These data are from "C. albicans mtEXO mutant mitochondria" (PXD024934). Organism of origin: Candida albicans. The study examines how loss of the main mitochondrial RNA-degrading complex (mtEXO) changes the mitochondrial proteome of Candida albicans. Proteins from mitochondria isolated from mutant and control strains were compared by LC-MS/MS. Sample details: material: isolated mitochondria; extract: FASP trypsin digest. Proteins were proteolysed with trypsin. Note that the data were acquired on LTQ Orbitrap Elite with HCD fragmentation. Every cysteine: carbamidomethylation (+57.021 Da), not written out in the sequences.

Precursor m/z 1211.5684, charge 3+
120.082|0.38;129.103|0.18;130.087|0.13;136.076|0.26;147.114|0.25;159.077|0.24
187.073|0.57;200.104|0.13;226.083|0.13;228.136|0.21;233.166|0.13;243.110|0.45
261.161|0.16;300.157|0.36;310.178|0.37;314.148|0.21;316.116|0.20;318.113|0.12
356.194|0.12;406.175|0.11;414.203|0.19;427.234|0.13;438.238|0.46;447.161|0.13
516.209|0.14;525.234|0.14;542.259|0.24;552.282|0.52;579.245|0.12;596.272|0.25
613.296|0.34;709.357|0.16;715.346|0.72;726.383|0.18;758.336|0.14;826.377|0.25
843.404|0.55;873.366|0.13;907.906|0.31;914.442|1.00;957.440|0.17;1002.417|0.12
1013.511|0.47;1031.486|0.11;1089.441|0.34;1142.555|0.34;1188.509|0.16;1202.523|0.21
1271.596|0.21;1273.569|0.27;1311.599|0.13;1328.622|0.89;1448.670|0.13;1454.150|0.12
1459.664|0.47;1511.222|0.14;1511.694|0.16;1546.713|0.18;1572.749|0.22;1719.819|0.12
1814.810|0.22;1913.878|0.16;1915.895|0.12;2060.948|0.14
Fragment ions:
- y8, 914.44
- y12, 1328.62
- y6, 715.35
- b2, 187.07
- y7, 843.40
- y5, 552.28
- y13, 1459.66
- y9, 1013.51
- y4, 438.24
- int NQ, 243.11
- Imm-F, 120.08
- y2, 310.18
- b3, 300.16
- b6, 613.30
- y10, 1142.56
- b16(2+), 907.91
- Imm-Y, 136.08
- b6-17, 596.27
- y1, 147.11
- y7-17, 826.38
- a2, 159.08
- b5, 542.26
- y14, 1572.75
- b16, 1814.81
- y11, 1271.60
- int LN, 228.14
- int NQA, 314.15
- int GEE, 316.12
- b4, 414.20
- b7, 726.38
- y1-18, 129.10
- b17(2+), 957.44
- b17, 1913.88
- b7-17, 709.36
- int FL, 261.16
- b5-17, 525.23
- b18, 2060.95
- int DRDE, 516.21
- int ALNQ, 427.23
- int QA, 200.10
- int FL-28, 233.17
- y1-17, 130.09
- y12-17, 1311.60
- y15, 1719.82
- y25(2+), 1454.15
- int MGE, 318.11
- y17-18, 1915.90
- int LNQ, 356.19
- int QYN, 406.18
Rank 1: DALNQALSEELDRDEDVFLMGEEVAQYNGAYK [confident]
Molecular formula: C156H238N40O58S
Monoisotopic mass: 3631.6624 Da
Mass error: +5.8 ppm
Source protein: Pyruvate dehydrogenase E1 component subunit beta (PDB1, Q5A5V6)
Species: Candida albicans
Measured neutral mass: 3631.683 Da
Residues the ladder does not order: D1-A2, S8-D16, G29-A30